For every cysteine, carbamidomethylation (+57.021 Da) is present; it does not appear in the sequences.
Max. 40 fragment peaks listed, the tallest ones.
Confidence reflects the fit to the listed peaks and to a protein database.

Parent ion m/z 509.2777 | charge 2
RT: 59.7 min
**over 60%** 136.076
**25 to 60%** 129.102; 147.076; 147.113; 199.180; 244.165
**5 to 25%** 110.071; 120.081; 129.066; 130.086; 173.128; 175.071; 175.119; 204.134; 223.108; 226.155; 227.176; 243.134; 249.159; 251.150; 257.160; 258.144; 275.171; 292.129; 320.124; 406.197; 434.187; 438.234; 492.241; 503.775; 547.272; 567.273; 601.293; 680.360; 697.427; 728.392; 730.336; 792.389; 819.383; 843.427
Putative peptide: ILSPNMTNK
Certainty: 0.55
Competing matches: none of these, 0.45
Neutral mass: 1016.541 Da
Interpreted peaks: 129.10 is y1-H2O, 130.09 is y1-NH3, 147.11 is y1, 199.18 is a2, 227.18 is b2

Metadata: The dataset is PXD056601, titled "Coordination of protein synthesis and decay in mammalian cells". The analysed material came from Mus musculus. Digestion of the proteins employed trypsin. The instrument in this experiment was Orbitrap Exploris 480; ions were fragmented by HCD.